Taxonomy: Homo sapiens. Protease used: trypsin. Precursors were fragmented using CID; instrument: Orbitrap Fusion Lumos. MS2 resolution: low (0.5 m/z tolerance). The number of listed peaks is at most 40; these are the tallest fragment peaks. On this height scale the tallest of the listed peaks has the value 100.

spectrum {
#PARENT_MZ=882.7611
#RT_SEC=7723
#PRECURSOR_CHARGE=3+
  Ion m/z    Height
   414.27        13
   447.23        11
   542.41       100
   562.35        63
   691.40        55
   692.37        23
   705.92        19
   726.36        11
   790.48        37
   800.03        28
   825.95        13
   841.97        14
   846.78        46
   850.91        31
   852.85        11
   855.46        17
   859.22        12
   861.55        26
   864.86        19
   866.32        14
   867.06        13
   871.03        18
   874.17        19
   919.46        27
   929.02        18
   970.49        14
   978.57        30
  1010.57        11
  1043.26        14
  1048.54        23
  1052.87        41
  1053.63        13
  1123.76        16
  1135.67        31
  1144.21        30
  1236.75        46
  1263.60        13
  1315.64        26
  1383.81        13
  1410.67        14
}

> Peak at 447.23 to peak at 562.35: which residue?
Delta = 115.12; match: aspartate (D) (residue mass 115.03).

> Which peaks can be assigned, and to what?
447.23: y(5), 562.35: y(6) +D, 691.40: y(7) +E, 790.48: y(8) +V, 919.46: y(9) +E, 1048.54: y(10) +E, 1135.67: y(11) +S, 1263.60: y(12) +Q, 1410.67: y(13) +M[Oxidation], 705.92: y(13)^2, 1052.87: y(19)^2, 414.27: b(2) +[TMT6plex]-AL, 542.41: b(3) +Q, 1010.57: b(7), 1123.76: b(8) +L, 1383.81: b(10) +LM[Oxidation], 800.03: b(12)^2 +QS, 864.86: b(13)^2 +E, 929.02: b(14)^2 +E, 978.57: b(15)^2 +V, 1043.26: b(16)^2 +E, 1144.21: b(18)^2 +DS, 867.06: y(16)-H2O^2, 855.46: b(13)-H2O^2, 1236.75: b(9) or b(21)^2, 692.37: y(7) 13C

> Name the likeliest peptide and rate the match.
[TMT6plex]-ALQPPC[Carbamidomethyl]NLLM[Oxidation]QSEEVEDSGGAR 0.99

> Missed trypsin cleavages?
The peptide contains none.

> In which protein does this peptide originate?
Long-chain-fatty-acid--CoA ligase 6 (ACSL6, Q9UKU0), residues 50 to 71.

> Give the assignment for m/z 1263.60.
The identity of the m/z 1263.60 peak is y(12): the last 12 residues (QSEEVEDSGGAR), charge 1+.